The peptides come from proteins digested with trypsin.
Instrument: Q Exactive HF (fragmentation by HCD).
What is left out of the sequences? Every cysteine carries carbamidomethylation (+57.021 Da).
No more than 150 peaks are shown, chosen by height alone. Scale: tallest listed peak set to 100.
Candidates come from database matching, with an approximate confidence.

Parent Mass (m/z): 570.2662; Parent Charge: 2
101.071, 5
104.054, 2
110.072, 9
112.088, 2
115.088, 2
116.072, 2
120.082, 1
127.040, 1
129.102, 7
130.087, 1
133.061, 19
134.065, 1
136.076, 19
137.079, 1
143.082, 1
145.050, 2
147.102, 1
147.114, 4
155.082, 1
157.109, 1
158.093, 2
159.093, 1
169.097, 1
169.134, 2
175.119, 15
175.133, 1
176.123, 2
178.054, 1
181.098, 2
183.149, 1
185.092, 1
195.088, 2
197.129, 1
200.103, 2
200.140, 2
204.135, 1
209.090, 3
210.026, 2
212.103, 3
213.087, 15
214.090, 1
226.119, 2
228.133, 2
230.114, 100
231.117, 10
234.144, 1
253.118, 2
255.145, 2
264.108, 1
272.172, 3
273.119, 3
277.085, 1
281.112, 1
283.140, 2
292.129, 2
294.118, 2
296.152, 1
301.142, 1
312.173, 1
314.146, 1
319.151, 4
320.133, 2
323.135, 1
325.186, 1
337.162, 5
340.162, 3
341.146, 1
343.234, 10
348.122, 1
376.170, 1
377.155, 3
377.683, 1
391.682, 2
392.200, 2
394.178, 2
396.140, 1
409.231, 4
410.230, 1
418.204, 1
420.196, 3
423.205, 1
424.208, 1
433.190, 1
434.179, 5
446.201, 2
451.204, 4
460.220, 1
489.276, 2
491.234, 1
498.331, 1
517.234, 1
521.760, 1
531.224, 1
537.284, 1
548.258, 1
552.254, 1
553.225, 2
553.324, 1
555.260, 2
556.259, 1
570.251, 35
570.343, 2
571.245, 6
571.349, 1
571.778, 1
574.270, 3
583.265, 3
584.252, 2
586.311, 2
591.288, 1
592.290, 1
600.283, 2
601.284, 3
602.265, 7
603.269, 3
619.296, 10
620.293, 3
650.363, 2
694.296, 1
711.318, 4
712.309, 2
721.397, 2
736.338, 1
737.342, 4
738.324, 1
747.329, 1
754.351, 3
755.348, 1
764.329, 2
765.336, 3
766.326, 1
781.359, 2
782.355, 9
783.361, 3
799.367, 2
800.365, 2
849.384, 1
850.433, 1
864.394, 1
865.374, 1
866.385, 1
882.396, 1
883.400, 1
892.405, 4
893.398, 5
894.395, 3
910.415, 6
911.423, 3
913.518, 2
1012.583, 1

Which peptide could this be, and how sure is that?
QAHGGPAYQPN [high, 99%]

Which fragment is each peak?
230.114 is y2, 133.061 is y1, 136.076 is immonium Y, 213.087 is y2-NH3, 619.296 is b7, 231.117 is y2 isotope, 782.355 is b8, 110.072 is immonium H, 602.265 is b7-NH3, 910.415 is b9, 893.398 is b9-NH3, 337.162 is b3, 101.071 is a1, 434.179 is b5-NH3, 451.204 is b5, 319.151 is b3-H2O, 892.405 is b9-H2O, 783.361 is b8 isotope, 620.293 is b7 isotope, 601.284 is b7-H2O, 340.162 is y3-H2O, 603.269 is b7-NH3 isotope, 377.155 is b4-NH3, 765.336 is b8-NH3, 911.423 is b9 isotope, 212.103 is y2-H2O, 894.395 is b9-NH3 isotope, 292.129 is int. YQ, 283.140 is int. GGPA, 394.178 is b4, 195.088 is int. HG, 226.119 is int. QP, 320.133 is b3-NH3, 391.682 is b8 2+, 200.103 is b2, 376.170 is b4-H2O, 531.224 is b6-NH3, 460.220 is int. PAYQ, 341.146 is y3-NH3, 548.258 is b6, 137.079 is immonium Y isotope, 155.082 is int. GP, 134.065 is y1 isotope, 433.190 is b5-H2O, 214.090 is y2-NH3 isotope, 169.097 is int. PA, 301.142 is b7-H2O 2+